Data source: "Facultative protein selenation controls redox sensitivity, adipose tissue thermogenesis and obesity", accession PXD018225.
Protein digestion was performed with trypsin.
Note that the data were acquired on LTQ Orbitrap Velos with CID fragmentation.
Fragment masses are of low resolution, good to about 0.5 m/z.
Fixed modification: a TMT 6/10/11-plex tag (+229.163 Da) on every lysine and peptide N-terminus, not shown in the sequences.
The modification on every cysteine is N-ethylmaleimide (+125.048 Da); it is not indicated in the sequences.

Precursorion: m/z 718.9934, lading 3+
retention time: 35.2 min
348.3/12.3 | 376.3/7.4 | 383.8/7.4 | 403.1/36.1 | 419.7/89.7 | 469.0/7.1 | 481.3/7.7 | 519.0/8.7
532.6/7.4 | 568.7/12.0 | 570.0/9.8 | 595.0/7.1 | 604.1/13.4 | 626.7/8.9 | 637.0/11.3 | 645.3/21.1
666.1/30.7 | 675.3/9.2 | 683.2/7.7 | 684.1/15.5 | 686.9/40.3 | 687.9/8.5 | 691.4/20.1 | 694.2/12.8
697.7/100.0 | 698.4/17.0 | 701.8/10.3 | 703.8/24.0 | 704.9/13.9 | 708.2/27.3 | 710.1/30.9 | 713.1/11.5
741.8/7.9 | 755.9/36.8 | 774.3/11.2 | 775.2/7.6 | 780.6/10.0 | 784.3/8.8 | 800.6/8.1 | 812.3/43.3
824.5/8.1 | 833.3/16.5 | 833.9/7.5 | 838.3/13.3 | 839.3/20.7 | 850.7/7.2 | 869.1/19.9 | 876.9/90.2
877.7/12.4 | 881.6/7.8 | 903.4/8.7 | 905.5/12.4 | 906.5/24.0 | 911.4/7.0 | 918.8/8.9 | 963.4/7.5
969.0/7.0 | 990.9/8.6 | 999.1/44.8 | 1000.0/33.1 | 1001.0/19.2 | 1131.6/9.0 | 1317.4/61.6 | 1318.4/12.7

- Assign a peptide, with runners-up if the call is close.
  HRAEDWCEELECR
Probability: 99%

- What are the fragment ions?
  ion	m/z
b11++	876.9
b5++	419.7
y8	1317.4
b10++	812.3
b9++	755.9
y2	403.1
y4	645.3
b8++	691.4
b5	838.3
y8 iso1	1318.4
prec-H2O+++	713.1
y5	774.3
y7	1131.6
b7++	626.7
y6	903.4
b12++	990.9